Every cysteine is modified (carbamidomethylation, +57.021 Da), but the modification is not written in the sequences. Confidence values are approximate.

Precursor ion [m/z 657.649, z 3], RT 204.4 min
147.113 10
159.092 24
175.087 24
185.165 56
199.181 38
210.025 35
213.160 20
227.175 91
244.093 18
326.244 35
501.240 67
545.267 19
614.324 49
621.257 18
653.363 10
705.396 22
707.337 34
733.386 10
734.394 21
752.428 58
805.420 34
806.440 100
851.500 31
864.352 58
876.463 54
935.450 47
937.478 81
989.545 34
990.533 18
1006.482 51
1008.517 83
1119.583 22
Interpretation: FWDTAQDVAMTCLTLAK
Confidence in the match: 0.90
Alternative assignments: -
Mods: only the fixed ones
Share of listed intensity explained: 31%
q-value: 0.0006
Organism: Pseudomonas putida
Neutral mass: 1969.925 Da
Order taken from the database: F1-A5, Q6-D7, C12-A16
Ion assignments: y7 806.440, y9 1008.517, y8 937.478, b7 864.352, W immonium 159.092, y6 705.396, b5 621.257, y1 147.113
Probably mixed in: LLVLAALNLCSK (2+), giving b2 227.175, b3 326.244, y7 805.420, y8 876.463, y9 989.545

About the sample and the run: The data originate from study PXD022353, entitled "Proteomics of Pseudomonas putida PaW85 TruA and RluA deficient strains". organism=Pseudomonas putida KT2440. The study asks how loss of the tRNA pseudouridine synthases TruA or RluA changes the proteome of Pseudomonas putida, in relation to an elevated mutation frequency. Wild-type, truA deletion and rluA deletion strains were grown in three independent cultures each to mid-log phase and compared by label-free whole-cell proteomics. Sample conditions: strain: PaW85 (KT2440 isogenic); material: whole cells; genotype: truA deletion; medium: M9 glucose + casamino acids; time: mid-log phase. Digestion protease: trypsin. The spectra were recorded on LTQ Orbitrap XL.